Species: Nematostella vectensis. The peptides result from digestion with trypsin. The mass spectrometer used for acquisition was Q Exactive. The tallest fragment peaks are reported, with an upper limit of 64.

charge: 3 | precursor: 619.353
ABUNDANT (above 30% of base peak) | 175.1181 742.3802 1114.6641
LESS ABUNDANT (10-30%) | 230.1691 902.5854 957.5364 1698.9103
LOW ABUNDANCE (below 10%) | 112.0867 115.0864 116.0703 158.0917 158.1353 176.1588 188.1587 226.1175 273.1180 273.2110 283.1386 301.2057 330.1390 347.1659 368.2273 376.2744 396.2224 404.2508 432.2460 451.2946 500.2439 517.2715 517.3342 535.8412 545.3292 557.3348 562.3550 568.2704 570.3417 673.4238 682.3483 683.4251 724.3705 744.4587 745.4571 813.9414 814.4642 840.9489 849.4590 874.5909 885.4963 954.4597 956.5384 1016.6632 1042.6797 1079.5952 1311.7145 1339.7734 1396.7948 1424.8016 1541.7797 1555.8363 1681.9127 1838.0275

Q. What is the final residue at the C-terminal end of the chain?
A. That is arginine (R).

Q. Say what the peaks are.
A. y1 +R 175.1181; y3 +GD 347.1659; y5 +GL 517.2715; y7 +PQ 742.3802; y9 +PD 954.4597; y10 +K[TMT6plex] 1311.7145; y11 +I 1424.8016; y12 +M 1555.8363; b1 +[TMT6plex]-A 301.2057; b2 +M 432.2460; b3 +I 545.3292; b4 +K[TMT6plex] 902.5854; b6 +PD 1114.6641; b8 +PQ 1339.7734; b9 +G 1396.7948; b12 +LGD 1681.9127; y1-NH3 158.0917; y2-NH3 273.1180; y3-NH3 330.1390; y5-NH3 500.2439; y7-H2O 724.3705; a1 273.2110; a2 404.2508; a3 517.3342; a4 874.5909; internal PQ 226.1175; internal PQG 283.1386; internal PQGL 396.2224; internal PQGLGD 568.2704; internal K[TMT6plex]PD 570.3417; internal IK[TMT6plex]PD 683.4251; imm. R-NH3 112.0867; cleaved tag 230.1691

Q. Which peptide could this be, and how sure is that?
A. [TMT6plex]-AMIK[TMT6plex]PDPQGLGDR 99%